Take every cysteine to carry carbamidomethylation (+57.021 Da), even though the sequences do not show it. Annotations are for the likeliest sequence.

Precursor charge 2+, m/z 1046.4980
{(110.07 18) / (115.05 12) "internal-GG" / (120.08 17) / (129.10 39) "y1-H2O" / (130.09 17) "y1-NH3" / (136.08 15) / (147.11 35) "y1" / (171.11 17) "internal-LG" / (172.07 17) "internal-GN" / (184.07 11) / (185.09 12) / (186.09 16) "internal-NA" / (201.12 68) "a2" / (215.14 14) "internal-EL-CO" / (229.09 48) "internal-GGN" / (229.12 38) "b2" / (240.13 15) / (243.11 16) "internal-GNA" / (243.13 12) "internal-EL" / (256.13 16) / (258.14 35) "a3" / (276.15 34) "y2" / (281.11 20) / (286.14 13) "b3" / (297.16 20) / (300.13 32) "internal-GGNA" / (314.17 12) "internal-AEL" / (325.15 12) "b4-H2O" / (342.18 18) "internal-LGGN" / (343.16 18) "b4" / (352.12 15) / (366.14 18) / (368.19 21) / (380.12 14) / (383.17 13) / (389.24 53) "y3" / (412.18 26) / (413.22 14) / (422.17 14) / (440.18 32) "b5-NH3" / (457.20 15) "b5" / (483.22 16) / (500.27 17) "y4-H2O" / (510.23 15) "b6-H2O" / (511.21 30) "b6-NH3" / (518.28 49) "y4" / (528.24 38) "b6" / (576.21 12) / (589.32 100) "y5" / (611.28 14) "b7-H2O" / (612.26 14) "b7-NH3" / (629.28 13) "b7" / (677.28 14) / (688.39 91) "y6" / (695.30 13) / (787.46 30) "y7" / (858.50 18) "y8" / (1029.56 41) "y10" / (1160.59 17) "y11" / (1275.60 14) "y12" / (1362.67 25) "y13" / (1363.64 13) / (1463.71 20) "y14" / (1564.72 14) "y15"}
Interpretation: DLGGNATTSDMGNAVVAELEK
Reliability: 0.99
Molecular formula: C85H142N24O35S
Calculated mass: 2090.9790 Da
Mass error: +1.2 ppm
Share of listed intensity explained: 77%
Cleavages seen: 18 of 20
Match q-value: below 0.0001
Taxon: Neurospora crassa
Precursor neutral mass: 2090.981 Da
Order taken from the database: D1-L2, G12-N13

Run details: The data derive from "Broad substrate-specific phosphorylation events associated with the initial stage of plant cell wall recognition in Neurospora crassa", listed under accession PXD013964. Species: Neurospora crassa. Sample conditions: strain: FGSC 2489; genotype: wild type; medium: Vogel's salts, pre-grown on 2% sucrose; treatment: D-galacturonic acid + L-rhamnose; dose: 1 mM each; time: 2 minute. Protease for the digest: trypsin. The instrument was Q Exactive.